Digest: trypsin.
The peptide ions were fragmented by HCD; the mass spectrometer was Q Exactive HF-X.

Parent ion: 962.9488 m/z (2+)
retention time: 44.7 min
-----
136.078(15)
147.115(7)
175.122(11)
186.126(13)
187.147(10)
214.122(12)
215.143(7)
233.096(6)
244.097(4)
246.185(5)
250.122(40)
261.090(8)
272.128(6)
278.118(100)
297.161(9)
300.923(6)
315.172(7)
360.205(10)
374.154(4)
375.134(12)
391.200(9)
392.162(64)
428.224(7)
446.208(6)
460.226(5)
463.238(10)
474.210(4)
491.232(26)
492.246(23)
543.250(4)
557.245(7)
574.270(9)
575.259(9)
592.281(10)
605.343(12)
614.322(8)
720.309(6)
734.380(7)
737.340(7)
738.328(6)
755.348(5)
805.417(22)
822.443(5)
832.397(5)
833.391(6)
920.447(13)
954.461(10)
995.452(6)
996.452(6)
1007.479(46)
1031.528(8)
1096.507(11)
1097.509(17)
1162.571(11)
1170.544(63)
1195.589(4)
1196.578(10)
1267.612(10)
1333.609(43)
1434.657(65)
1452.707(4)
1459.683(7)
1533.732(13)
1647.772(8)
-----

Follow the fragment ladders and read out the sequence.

At charge 2+, a precursor m/z of 962.9488 gives a neutral mass of 1923.883 Da.

y ions read from the C-terminal end; the starting point is water plus a proton (19.018):
y1 175.122: +156.104 = R
y3 391.200: +216.078 = possibly D + T, or E + S
y4 492.246: +101.046 = T
y6 734.380: +242.134 = possibly E + L/I, or K + N
y7 805.417: +71.037 = A
y8 920.447: +115.030 = D
y9 1007.479: +87.032 = S
y10 1170.544: +163.065 = Y
y11 1333.609: +163.065 = Y
y12 1434.657: +101.048 = T
y13 1533.732: +99.075 = V
y14 1647.772: +114.040 = N
Whole peptide (MH+) minus the last y ion: 277.12 = possibly N + Y

Series: b; read from: N-terminus; start: a proton (1.007):
b2 278.118: +277.111 = possibly N + Y
b3 392.162: +114.044 = N
b4 491.232: +99.070 = V
b5 592.281: +101.049 = T
b6 755.348: +163.067 = Y

Sequence with mass gaps: [277.111]NVTYYSDA[242.134]T[216.078]R.

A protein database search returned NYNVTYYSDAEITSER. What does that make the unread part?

277.111: NY, 277.106 by calculation
242.134: EI, 242.127 by calculation
216.078: SE, 216.075 by calculation
The whole peptide comes to 1923.849 Da, against 1923.883 measured.

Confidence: 99%
Ion assignments: 136.078 [Y immonium] | 175.122 [y1] | 186.126 [int(NV-CO)] | 187.147 [int(IT-CO)] | 214.122 [int(NV)] | 215.143 [int(IT)] | 250.122 [a2] | 261.090 [b2-NH3] | 278.118 [b2] | 297.161 [int(NVT-H2O)] | 315.172 [int(NVT)] | 374.154 [b3-H2O] | 375.134 [b3-NH3] | 391.200 [y3] | 392.162 [b3] | 463.238 [a4] | 474.210 [b4-NH3] | 491.232 [b4] | 492.246 [y4] | 574.270 [b5-H2O] | 575.259 [b5-NH3] | 592.281 [b5] | 734.380 [y6] | 737.340 [b6-H2O] | 755.348 [b6] | 805.417 [y7] | 920.447 [y8] | 1007.479 [y9] | 1170.544 [y10] | 1333.609 [y11] | 1434.657 [y12] | 1533.732 [y13] | 1647.772 [y14]